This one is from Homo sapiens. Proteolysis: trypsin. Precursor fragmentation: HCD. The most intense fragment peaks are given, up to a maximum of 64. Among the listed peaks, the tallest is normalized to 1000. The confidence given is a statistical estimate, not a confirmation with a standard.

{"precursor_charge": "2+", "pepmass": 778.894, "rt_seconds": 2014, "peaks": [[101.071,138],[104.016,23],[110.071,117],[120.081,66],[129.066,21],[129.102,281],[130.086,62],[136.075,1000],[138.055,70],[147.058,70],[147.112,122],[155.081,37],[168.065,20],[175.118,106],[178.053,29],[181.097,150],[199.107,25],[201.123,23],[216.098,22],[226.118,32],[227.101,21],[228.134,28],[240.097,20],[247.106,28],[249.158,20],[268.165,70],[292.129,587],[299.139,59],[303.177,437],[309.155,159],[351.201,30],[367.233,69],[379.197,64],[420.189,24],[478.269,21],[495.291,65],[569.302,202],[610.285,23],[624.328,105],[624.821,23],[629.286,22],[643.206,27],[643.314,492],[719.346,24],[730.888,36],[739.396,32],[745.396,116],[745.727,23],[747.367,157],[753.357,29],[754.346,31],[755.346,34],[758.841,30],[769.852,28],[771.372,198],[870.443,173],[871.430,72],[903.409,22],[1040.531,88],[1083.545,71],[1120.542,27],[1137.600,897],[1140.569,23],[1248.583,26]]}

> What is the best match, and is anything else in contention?
GAYQPGLVQPGADQR (99%)

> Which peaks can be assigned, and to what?
101.071 = a2+, 129.066 = b2+, 136.075 = Y immonium, 155.081 = int(PG), 175.118 = y1+, 226.118 = int(QP), 228.134 = int(VQ), 268.165 = int(PGL), 292.129 = b3+, 303.177 = y2+, 367.233 = int(PGLV), 420.189 = b4+, 495.291 = int(PGLVQ), 569.302 = y11++, 624.328 = y12-H2O++, 624.821 = y12-NH3++, 643.314 = y6+, 753.357 = y7-H2O+, 754.346 = y7-NH3+, 771.372 = y7+, 870.443 = y8+, 1137.600 = y11+

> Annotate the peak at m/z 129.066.
m/z 129.066 is assigned as b2+, that is, the first 2 residues (GA), charge 1+.

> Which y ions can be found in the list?
y1, y2, y6, y7, y8 and y11.

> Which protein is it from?
Glutamine-rich protein 2 (QRICH2, Q9H0J4), residues 418 to 432.